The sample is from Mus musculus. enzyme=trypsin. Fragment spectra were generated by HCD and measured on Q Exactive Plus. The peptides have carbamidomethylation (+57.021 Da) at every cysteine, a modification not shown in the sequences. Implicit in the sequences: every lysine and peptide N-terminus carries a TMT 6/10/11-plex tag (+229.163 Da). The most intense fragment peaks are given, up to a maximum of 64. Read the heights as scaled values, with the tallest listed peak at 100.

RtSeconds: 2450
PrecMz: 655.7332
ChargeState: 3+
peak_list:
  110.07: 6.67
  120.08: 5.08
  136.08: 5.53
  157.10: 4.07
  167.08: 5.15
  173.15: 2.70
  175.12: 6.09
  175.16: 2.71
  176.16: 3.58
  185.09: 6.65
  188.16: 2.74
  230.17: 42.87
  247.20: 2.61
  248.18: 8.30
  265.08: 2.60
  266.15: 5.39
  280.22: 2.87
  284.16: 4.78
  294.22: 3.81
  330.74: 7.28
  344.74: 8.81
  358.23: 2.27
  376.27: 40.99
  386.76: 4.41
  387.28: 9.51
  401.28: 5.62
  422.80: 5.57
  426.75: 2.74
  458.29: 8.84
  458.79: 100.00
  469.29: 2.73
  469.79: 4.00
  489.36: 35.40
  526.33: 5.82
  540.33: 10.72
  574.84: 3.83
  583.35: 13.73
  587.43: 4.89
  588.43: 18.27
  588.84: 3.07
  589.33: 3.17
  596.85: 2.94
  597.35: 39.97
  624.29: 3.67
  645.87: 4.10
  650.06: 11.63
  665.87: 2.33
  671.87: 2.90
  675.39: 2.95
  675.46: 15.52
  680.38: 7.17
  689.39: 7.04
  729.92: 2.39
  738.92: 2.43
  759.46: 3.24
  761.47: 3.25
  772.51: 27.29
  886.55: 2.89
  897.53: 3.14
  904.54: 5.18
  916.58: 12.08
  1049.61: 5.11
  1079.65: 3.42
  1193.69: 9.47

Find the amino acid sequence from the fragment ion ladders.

Given a precursor m/z of 655.7332 and a charge of 3+, the neutral mass equals 1964.178 Da.

y-ion ladder, read starting at the C-terminus, from H2O plus a proton (19.018):
y1 376.27: +357.25 = K(+229.16)
y2 489.36: +113.09 = L/I
y3 588.43: +99.07 = V
y4 675.46: +87.03 = S
y5 772.51: +97.05 = P
y6 886.55: +114.04 = N
y7 1049.61: +163.06 = Y
Subtract the last y ion from the whole peptide (MH+): 915.58 = an unresolved gap

With a proton (1.007) as the starting point, the b ladder from the N-terminus reads:
b1 587.43: +586.42 = K(+229.16) with the terminal +229.16
b? 916.58: +329.15 = an unresolved gap
b? 1079.65: +163.07 = Y
b? 1193.69: +114.04 = N

These singly charged ions give only part of the sequence: K[329.15]YNPSVLK. L is written for L/I.

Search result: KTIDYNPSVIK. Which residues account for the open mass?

329.15: TID, 329.159 by calculation
The peptide's calculated mass is 1964.191 Da.

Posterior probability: 99%
Marked peaks:
458.79 → b4²⁺
230.17 → tag ion
376.27 → y1
597.35 → b6²⁺
489.36 → y2
772.51 → y5
588.43 → y3
675.46 → y4
916.58 → b4
650.06 → precursor-NH3³⁺
540.33 → b5²⁺
1193.69 → b6
344.74 → b2²⁺
680.38 → b8-H2O²⁺
689.39 → b8²⁺
185.09 → PS internal
401.28 → b3²⁺
136.08 → imm. Y
266.15 → PSV-H2O internal
167.08 → PS-H2O internal
1049.61 → y7
587.43 → b1
284.16 → PSV internal
386.76 → y5²⁺
645.87 → b7²⁺
157.10 → PS-CO internal
294.22 → b1²⁺
1079.65 → b5
588.84 → b6-NH3²⁺
886.55 → y6
738.92 → b9²⁺
729.92 → b9-H2O²⁺